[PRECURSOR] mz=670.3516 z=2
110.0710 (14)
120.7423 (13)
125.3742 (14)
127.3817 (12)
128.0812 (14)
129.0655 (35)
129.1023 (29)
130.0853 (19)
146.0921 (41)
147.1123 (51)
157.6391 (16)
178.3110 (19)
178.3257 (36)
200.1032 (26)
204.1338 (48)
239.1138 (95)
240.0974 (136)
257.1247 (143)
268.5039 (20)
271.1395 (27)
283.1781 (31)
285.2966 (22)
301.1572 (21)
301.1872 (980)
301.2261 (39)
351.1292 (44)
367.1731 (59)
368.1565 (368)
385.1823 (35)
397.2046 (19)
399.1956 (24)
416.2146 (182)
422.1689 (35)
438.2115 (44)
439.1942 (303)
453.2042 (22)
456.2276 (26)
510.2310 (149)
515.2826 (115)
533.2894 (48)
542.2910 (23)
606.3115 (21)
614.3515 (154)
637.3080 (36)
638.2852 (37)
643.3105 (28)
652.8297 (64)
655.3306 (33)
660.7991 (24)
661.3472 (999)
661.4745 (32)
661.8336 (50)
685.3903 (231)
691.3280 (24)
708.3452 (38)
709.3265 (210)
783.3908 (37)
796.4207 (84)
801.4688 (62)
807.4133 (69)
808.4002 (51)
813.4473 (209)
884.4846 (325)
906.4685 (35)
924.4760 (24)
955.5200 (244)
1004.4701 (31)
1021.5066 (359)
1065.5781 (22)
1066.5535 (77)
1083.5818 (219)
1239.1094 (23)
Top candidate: QQQAAQAVVDPGK
Estimated confidence: firm
Modified residues: none; Precursor error: -0.4 ppm; Bond coverage: 11 of 12; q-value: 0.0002; Source protein: BY PROTMAP: gi|647400084|emb|CDR45189.1| RHTO0S10e06480g1_1 [Rhodosporidium toruloides] (FGENESH: predicted gene_6.136, A0A0K3CEK7); Protein positions: 956-968; Taxon: Rhodotorula toruloides; Precursor neutral mass: 1338.689 Da; Order taken from the database: none
Peak labels: 661.3472 -> prec-H2O²⁺, 301.1872 -> y3, 368.1565 -> b3-NH3, 1021.5066 -> b10-H2O, 884.4846 -> y9, 439.1942 -> b4-NH3, 955.5200 -> y10, 685.3903 -> y7, 1083.5818 -> y11, 709.3265 -> b7-NH3, 813.4473 -> y8, 416.2146 -> y4, 614.3515 -> y6, 510.2310 -> b5-NH3, 257.1247 -> b2, 240.0974 -> b2-NH3, 515.2826 -> y5, 239.1138 -> b2-H2O, 796.4207 -> y8-NH3, 1066.5535 -> y11-NH3, 807.4133 -> b8-H2O, 367.1731 -> b3-H2O, 147.1123 -> y1, 808.4002 -> b8-NH3, 661.8336 -> prec-NH3²⁺, 533.2894 -> y11-H2O²⁺, 204.1338 -> y2, 438.2115 -> b4-H2O, 708.3452 -> b7-H2O, 638.2852 -> b6-NH3, 637.3080 -> b6-H2O, 906.4685 -> b9-H2O, 385.1823 -> b3, 283.1781 -> y3-H2O, 129.1023 -> y1-H2O, 271.1395 -> internal QAA, 200.1032 -> internal QA, 399.1956 -> internal QQAA, 542.2910 -> y11²⁺, 1065.5781 -> y11-H2O, 130.0853 -> y1-NH3

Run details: Species listed for the study: Yarrowia lipolytica and Rhodotorula toruloides. Recorded for this sample: strain: IFO0880; material: cells; method: label-free data-dependent acquisition, Orbitrap Fusion Lumos. For digestion, trypsin was used. Fragmented using HCD.